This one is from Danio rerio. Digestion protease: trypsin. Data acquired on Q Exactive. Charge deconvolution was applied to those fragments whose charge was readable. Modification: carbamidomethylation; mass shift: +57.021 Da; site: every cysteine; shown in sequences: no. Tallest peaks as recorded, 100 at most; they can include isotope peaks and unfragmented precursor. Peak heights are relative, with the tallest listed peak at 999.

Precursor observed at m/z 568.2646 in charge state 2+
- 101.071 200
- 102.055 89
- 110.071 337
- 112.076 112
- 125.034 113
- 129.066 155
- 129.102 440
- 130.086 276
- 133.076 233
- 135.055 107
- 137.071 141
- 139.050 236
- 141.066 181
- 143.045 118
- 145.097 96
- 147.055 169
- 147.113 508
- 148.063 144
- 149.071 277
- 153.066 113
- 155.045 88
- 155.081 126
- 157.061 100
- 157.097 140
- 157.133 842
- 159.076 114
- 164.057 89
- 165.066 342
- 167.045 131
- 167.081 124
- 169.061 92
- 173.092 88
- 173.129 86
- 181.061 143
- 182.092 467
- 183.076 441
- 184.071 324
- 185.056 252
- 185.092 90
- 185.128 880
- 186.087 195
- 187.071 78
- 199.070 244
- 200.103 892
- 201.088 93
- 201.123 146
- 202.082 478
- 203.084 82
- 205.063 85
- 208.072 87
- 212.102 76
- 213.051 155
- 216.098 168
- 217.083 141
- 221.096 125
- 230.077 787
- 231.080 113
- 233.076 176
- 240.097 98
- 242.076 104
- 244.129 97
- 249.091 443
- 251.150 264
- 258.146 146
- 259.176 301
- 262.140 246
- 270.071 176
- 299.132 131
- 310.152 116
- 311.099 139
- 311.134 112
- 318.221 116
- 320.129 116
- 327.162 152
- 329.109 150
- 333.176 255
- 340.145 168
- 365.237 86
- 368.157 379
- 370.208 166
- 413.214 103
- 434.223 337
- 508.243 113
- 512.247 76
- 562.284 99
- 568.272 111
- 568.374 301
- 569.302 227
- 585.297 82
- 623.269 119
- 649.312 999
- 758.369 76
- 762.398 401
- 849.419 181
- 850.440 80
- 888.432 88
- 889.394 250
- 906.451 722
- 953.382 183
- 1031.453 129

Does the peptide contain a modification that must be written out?
No reportable modification.

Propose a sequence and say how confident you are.
NDGSLSQTADK
Probability: 99%

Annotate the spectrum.
101.071: Q immonium
129.102: y1-H2O
130.086: y1-NH3
147.113: y1
202.082: a2
203.084: a2 M+1
213.051: b2-NH3
230.077: b2
231.080: b2 M+1
244.129: y2-H2O
258.146: internal GSL
262.140: y2
270.071: b3-NH3
333.176: y3
434.223: y4
562.284: y5
649.312: y6
762.398: y7
888.432: y9-H2O
906.451: y9

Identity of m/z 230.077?
The ion b2 accounts for m/z 230.077: the first 2 residues (ND), charge 1+.

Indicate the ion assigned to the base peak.
m/z 649.312 is assigned as y6, that is, the last 6 residues (SQTADK), charge 1+.

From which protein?
Fascin (fscn1a, Q08C47), residues 195 to 205.

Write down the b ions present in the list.
b2.